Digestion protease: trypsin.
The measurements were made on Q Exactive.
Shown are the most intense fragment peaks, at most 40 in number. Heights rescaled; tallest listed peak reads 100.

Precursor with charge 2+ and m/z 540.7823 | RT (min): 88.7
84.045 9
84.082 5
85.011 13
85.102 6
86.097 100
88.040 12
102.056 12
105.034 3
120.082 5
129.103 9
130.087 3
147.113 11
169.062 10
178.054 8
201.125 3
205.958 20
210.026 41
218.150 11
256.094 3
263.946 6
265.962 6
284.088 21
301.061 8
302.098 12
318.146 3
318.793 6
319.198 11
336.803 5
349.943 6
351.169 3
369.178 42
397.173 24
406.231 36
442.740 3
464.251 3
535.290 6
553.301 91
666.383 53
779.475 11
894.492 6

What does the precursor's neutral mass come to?
1079.550 Da [(m/z − 1.00728) × 2].

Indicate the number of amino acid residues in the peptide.
The peptide is 10 residues long.

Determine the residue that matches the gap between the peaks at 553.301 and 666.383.
The separation is 113.082, consistent with leucine or isoleucine (L/I) at residue mass 113.084.

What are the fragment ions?
147.113 -> y1 +K; 218.150 -> y2 +A; 319.198 -> y3 +T; 406.231 -> y4 +S; 553.301 -> y5 +F; 666.383 -> y6 +L; 779.475 -> y7 +L; 894.492 -> y8 +D; 302.098 -> b3 +EGD; 129.103 -> y1-H2O; 130.087 -> y1-NH3; 201.125 -> y2-NH3; 535.290 -> y5-H2O; 169.062 -> b2-H2O; 284.088 -> b3-H2O; 397.173 -> b4-H2O; 102.056 -> a1; 84.045 -> Imm-E-H2O; 84.082 -> Imm-K-NH3; 86.097 -> Imm-L/I; 88.040 -> Imm-D; 120.082 -> Imm-F

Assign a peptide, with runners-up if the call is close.
EGDLLFSTAK (0.99)

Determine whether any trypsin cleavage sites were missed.
No site was missed.

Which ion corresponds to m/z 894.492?
The ion at m/z 894.492 is y8, corresponding to the last 8 residues (DLLFSTAK), charge 1+.

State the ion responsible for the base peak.
The annotation at m/z 86.097 is Imm-L/I, which stands for the immonium ion of leucine or isoleucine.